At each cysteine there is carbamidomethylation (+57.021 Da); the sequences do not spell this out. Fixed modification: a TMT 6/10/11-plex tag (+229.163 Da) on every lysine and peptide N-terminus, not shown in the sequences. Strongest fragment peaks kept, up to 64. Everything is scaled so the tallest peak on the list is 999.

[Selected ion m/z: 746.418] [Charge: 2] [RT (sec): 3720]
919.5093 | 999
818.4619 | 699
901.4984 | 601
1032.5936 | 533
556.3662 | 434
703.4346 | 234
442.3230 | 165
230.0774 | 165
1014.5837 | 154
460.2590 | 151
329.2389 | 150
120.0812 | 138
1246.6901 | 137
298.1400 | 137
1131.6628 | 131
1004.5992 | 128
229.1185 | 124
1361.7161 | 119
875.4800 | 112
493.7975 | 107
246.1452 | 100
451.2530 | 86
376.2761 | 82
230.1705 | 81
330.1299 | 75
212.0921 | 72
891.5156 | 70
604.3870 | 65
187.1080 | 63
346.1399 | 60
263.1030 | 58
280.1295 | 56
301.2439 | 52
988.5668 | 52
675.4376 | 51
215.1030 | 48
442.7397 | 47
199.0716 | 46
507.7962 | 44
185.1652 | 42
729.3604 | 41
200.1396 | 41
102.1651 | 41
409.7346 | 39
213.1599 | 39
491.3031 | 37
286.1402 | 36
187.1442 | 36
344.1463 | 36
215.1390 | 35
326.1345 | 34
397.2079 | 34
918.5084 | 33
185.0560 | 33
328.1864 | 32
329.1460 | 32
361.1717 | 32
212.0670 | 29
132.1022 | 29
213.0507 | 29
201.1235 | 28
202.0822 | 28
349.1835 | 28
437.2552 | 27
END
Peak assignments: 132.1022 (y1 +I) | 246.1452 (y2 +N) | 361.1717 (y3 +D) | 329.2389 (b1 +V) | 442.3230 (b2 +L) | 556.3662 (b3 +N) | 703.4346 (b4 +F) | 818.4619 (b5 +D) | 919.5093 (b6 +T) | 1032.5936 (b7 +L) | 1131.6628 (b8 +V) | 1246.6901 (b9 +D) | 229.1185 (y2-NH3) | 344.1463 (y3-NH3) | 901.4984 (b6-H2O) | 1014.5837 (b7-H2O) | 301.2439 (a1) | 675.4376 (a4) | 891.5156 (a6) | 1004.5992 (a7) | 185.1652 (LV-CO internal) | 187.1080 (VD-CO internal) | 187.1442 (TL-CO internal) | 202.0822 (DN-CO internal) | 213.1599 (LV internal) | 215.1030 (VD internal) | 215.1390 (TL internal) | 230.0774 (DN internal) | 263.1030 (FD internal) | 328.1864 (LVD internal) | 329.1460 (VDN internal) | 120.0812 (F immonium) | 230.1705 (tag ion)
Hits:
  VLNFDTLVDNI | 99%
Modified residues: only the fixed ones
Molecular formula: C65[13C]4H111N14[15N]O21
Intensity explained: 76%
Cleavages seen: 10 of 10
Protein: Serum paraoxonase/arylesterase 1 (Pon1, P52430)
Residues: 261-271
Taxon: Mus musculus
Observed mass: 1490.821 Da
Cleavage: one end was not made by the enzyme
Order taken from the database: none

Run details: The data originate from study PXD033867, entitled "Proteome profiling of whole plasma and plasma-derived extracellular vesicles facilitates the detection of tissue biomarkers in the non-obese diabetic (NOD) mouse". Sample origin: Mus musculus. Sample details: strain: NOD; fraction: HiRIEF fraction 01. Protease for the digest: trypsin. Instrument used: Q Exactive HF. Fragmentation used: HCD.